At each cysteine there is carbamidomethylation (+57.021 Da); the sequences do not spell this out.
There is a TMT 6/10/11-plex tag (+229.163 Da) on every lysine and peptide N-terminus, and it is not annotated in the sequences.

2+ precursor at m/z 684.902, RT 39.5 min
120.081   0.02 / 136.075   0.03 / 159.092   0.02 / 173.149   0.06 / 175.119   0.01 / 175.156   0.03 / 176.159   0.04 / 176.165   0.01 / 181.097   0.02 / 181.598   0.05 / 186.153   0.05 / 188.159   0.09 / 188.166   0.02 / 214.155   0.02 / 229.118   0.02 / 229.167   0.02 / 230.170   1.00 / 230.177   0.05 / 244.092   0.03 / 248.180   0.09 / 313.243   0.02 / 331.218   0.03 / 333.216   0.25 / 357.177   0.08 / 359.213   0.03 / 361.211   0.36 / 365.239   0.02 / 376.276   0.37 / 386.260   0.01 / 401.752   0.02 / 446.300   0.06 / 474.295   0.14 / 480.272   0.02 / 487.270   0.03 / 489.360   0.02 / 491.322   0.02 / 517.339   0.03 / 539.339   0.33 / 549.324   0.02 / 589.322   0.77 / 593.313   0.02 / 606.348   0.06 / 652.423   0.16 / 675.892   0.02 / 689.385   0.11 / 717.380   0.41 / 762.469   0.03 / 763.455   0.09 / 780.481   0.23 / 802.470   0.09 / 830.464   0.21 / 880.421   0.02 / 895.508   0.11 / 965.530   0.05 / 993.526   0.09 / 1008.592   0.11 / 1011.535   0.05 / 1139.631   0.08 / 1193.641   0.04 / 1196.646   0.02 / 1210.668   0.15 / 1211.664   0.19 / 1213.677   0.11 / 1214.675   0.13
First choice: MLDQLYK
Confidence: confident, 99%
Mods: only the fixed ones
Monoisotopic mass: 1367.7889 Da
Intensity explained: 75%
Bonds covered: 6 of 6
Protein match: Plexin-B1 (Plxnb1, D3ZDX5)
Protein positions: 1770-1776
Organism: Rattus norvegicus
Measured neutral mass: 1367.789 Da
Marked peaks: 136.075 = imm Y, 229.118 = int. LD, 230.170 = whole tag, 244.092 = int. DQ, 333.216 = a1, 357.177 = int. LDQ, 361.211 = b1, 376.276 = y1, 446.300 = a2, 474.295 = b2, 539.339 = y2, 589.322 = b3, 652.423 = y3, 675.892 = precursor-H2O(2+), 689.385 = a4, 717.380 = b4, 762.469 = y4-H2O, 763.455 = y4-NH3, 780.481 = y4, 802.470 = a5, 830.464 = b5, 895.508 = y5, 965.530 = a6, 993.526 = b6, 1008.592 = y6

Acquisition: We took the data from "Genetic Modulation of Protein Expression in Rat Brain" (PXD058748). Sampled organism(s): Rattus norvegicus. Experimental condition: material: whole brain. Peptides were produced with trypsin as the protease. Setup: Orbitrap Fusion, HCD.